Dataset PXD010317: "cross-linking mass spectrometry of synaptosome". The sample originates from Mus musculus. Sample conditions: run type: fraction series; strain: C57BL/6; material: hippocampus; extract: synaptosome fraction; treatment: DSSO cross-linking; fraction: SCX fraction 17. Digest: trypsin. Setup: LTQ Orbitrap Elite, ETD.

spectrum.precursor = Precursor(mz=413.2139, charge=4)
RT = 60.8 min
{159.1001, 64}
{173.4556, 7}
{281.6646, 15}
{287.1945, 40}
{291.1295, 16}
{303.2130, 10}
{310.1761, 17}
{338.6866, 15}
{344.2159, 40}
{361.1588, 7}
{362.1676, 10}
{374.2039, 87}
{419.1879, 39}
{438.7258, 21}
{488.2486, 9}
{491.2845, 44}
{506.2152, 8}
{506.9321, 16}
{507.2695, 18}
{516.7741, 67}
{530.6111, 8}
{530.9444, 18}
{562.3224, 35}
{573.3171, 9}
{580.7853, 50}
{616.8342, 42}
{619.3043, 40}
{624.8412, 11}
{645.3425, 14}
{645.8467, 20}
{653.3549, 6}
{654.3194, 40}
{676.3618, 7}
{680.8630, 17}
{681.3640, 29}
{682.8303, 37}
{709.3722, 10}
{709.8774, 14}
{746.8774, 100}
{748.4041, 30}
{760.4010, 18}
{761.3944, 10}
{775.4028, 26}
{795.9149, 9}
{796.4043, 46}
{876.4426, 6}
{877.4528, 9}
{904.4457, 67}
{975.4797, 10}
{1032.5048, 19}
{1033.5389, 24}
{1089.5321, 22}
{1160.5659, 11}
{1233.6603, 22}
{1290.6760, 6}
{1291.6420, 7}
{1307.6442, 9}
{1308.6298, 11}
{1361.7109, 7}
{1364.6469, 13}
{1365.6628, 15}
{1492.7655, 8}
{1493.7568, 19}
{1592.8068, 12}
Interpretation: DTGAGSIREAGGAFGKR - secure
Formula: C68H112N24O24
Precursor mass error: -1.0 ppm
Share of listed intensity explained: 81%
From protein: ATPase inhibitor, mitochondrial (Atp5if1, O35143)
Organism: Mus musculus
Assignments:
mz,ion
746.8774,c16(2+)
374.2039,z8(2+)
904.4457,c9
516.7741,z10(2+)
159.1001,z1
580.7853,c13(2+)
491.2845,z4
616.8342,z12(2+)
654.3194,c14(2+)
344.2159,z3
287.1945,z2
619.3043,c7
419.1879,c5
682.8303,c15(2+)
562.3224,z5
748.4041,z8+H
775.4028,c8
1089.5321,c12
1233.6603,z12+H
438.7258,z9(2+)
645.8467,z13(2+) M+1
1032.5048,c11
507.2695,z16(3+) M+1
680.8630,z14(2+)
310.1761,z6(2+)
291.1295,c3
506.9321,z16(3+)
281.6646,z5(2+)
338.6866,z7(2+)
645.3425,z13(2+)
709.8774,z15(2+) M+1
1364.6469,c15
1160.5659,c13
709.3722,z15(2+)
362.1676,c4
975.4797,c10
303.2130,y2
877.4528,z9+H
573.3171,z11(2+)
488.2486,c10(2+)
506.2152,c6
676.3618,z7
361.1588,c4-H
876.4426,z9